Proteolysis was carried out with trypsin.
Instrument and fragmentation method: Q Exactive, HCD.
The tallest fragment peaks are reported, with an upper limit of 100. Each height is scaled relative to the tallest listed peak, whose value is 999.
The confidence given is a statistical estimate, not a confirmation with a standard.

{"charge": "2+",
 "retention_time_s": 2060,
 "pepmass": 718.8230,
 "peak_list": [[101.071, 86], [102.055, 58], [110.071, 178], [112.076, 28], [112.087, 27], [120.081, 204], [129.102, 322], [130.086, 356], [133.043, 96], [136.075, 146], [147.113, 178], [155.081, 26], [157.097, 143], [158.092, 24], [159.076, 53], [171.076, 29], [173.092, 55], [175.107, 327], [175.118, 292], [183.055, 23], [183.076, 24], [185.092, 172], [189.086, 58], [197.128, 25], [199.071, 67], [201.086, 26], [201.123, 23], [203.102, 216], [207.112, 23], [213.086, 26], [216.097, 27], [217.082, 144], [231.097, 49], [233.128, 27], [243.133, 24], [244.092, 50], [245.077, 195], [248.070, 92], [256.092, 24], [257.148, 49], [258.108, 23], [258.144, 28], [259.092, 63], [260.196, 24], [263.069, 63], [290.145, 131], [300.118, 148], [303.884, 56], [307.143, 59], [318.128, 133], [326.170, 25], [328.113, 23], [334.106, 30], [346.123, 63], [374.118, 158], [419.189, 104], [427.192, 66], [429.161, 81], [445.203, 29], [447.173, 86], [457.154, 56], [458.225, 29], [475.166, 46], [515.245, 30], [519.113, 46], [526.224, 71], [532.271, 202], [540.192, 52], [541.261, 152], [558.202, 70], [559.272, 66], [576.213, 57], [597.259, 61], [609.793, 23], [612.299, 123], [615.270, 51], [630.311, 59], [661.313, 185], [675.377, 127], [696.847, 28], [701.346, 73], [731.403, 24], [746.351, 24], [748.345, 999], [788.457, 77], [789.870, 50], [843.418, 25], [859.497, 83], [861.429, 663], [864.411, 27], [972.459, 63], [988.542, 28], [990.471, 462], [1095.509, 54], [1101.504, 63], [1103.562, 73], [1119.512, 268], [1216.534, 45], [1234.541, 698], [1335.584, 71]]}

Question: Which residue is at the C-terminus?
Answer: Arginine, i.e. R.

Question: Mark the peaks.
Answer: 175.118 y(1)+, 290.145 y(2)+, 419.189 y(3)+, 532.271 y(4)+, 661.313 y(5)+, 748.345 y(6)+, 861.429 y(7)+, 990.471 y(8)+, 1119.512 y(9)+, 1234.541 y(10)+, 1335.584 y(11)+, 203.102 b(2)+, 318.128 b(3)+, 447.173 b(4)+, 576.213 b(5)+, 158.092 y(1)-NH3+, 515.245 y(4)-NH3+, 843.418 y(7)-H2O+, 972.459 y(8)-H2O+, 1101.504 y(9)-H2O+, 1216.534 y(10)-H2O+, 185.092 b(2)-H2O+, 300.118 b(3)-H2O+, 429.161 b(4)-H2O+, 558.202 b(5)-H2O+, 175.107 a(2)+, 189.086 int. TD-CO, 199.071 int. TD-H2O, 201.123 int. LS, 217.082 int. TD, 231.097 int. EE-CO, 243.133 int. EL, 245.077 int. DE, 259.092 int. EE, 328.113 int. TDE-H2O, 346.123 int. TDE, 374.118 int. DEE, 475.166 int. TDEE, 102.055 immonium E, 112.087 immonium R-NH3

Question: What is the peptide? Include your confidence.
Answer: TTDEELSELEDR
Confidence in the match: firm
Next best: none close

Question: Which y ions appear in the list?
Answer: y1, y2, y3, y4, y5, y6, y7, y8, y9, y10 and y11.

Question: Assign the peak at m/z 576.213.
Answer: The peak at m/z 576.213 belongs to b(5)+, i.e. the first 5 residues (TTDEE), charge 1+.

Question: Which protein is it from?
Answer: Melanophilin (MLPH, Q9BV36), residues 457 to 468.